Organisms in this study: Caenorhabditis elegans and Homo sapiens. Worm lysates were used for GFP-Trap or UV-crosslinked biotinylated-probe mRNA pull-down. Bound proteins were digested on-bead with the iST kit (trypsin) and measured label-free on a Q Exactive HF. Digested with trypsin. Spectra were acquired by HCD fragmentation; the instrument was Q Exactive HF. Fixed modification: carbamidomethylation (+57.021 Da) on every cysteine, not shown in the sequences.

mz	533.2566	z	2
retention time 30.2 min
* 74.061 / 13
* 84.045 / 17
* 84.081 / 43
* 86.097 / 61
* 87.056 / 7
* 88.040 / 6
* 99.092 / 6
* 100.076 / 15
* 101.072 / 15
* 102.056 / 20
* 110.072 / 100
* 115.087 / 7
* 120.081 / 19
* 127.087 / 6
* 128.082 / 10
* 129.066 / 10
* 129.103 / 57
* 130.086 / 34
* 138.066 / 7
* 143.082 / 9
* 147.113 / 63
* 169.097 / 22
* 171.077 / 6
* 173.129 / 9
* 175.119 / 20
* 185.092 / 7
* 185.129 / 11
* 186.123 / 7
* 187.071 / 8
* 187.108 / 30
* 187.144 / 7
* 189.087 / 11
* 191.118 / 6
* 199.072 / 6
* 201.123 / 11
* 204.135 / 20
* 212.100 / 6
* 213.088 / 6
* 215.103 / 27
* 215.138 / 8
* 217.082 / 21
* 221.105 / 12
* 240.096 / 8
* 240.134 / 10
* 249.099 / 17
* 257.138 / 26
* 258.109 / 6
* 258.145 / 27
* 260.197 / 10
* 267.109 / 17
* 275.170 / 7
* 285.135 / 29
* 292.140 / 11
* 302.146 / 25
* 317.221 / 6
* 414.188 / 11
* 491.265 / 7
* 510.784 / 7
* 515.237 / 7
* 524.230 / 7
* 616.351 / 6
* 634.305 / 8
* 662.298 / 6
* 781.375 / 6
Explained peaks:
147.113,y1 +K
275.170,y2 +Q
634.305,y5 +TEE
781.375,y6 +F
285.135,b2 +HF
662.298,b5 +FTE
129.103,y1-18
130.086,y1-17
258.145,y2-17
414.188,b3-18
515.237,b4-18
257.138,a2
74.061,Imm-T
84.045,Imm-E-18
84.081,Imm-K-17
101.072,Imm-Q
102.056,Imm-E
110.072,Imm-H
120.081,Imm-F
Top candidate: HFFTEEQK
Confidence: almost certain
Other contenders: none close
Chemical formula: C49H68N12O15
Calculated mass: 1064.4927 Da
Error: +5.6 ppm
Explained intensity: 48%
Bond coverage: 5 of 7
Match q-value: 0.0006
Protein: Heat shock 70 kDa protein 13 (stc-1, Q20752)
Residues: 432-439
Protein's organism: Caenorhabditis elegans
Precursor neutral mass: 1064.499 Da
Order not fixed by the main ion series: H1-F2, T4-E5